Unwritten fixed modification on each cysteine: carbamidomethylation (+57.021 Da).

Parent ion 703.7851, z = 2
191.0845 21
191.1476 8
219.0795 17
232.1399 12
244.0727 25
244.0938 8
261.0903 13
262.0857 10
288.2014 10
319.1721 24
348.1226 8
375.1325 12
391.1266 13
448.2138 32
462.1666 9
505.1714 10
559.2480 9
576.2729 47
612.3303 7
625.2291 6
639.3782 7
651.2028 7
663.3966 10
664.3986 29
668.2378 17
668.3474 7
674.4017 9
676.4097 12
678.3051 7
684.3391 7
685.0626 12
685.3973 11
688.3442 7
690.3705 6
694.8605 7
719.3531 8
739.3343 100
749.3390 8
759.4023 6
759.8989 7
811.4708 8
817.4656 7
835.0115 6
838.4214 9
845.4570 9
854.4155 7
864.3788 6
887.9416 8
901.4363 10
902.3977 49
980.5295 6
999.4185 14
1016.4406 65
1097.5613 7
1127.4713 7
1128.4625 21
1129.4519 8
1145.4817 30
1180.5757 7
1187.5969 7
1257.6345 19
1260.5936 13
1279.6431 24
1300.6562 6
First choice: (carb)-SMENYYQESGR
Estimated probability: 0.99
Alternatives: none in contention
Chemical formula: C57H83N17O23S; Monoisotopic mass: 1405.5568 Da; Matched intensity: 56%; Protein: ATP-dependent DNA helicase Q1 (RECQL, P46063); Protein's organism: Homo sapiens; Observed mass: 1405.556 Da; Stretches of unproven order: S1-M2, G10-R11
Assigned peaks: {"232.1399": "y2", "244.0727": "b2-H2O", "244.0938": "int EN", "261.0903": "int ME", "262.0857": "b2", "319.1721": "y3", "375.1325": "int MEN", "391.1266": "b3", "448.2138": "y4", "505.1714": "b4", "559.2480": "y5-NH3", "576.2729": "y5", "651.2028": "b5-NH3", "668.2378": "b5", "739.3343": "y6", "902.3977": "y7", "999.4185": "y8-NH3", "1016.4406": "y8", "1127.4713": "y9-H2O", "1128.4625": "y9-NH3", "1145.4817": "y9"}

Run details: Sampled organism(s): Homo sapiens. The sample: strain: BT-474; material: cultured breast cancer cells; extract: full proteome, hydrophilic strong anion exchange fractionation; fraction: 18. The digesting enzyme was trypsin. The peptide ions were fragmented by HCD.